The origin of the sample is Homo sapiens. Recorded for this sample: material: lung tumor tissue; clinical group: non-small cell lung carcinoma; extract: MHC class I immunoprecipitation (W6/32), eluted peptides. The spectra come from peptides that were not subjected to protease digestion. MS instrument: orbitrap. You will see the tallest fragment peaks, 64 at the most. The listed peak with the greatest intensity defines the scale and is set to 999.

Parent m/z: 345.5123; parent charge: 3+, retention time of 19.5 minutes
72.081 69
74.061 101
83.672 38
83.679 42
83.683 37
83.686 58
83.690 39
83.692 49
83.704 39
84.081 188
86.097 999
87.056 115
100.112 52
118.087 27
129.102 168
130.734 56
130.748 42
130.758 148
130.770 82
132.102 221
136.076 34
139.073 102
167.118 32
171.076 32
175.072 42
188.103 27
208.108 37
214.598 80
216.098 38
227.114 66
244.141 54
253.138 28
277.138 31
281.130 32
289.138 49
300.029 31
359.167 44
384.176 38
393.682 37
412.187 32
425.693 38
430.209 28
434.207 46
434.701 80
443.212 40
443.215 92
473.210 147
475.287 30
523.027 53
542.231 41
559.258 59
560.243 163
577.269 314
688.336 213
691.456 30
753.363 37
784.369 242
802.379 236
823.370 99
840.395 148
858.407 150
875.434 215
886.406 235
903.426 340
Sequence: SRDNSKNTL
Chance of being right: 0.70
Alternative assignments: SRNDSKNTL - 0.30
Peaks accounted for (top candidate): 132.102 y1; 475.287 y4; 244.141 b2; 359.167 b3; 473.210 b4; 560.243 b5; 688.336 b6; 802.379 b7; 903.426 b8; 227.114 b2-NH3; 542.231 b5-H2O; 784.369 b7-H2O; 886.406 b8-NH3; 443.212 b8-H2O++; 875.434 a8; 188.103 NT-CO internal; 216.098 NT internal; 74.061 Imm-T; 84.081 Imm-K-NH3; 86.097 Imm-L/I; 87.056 Imm-N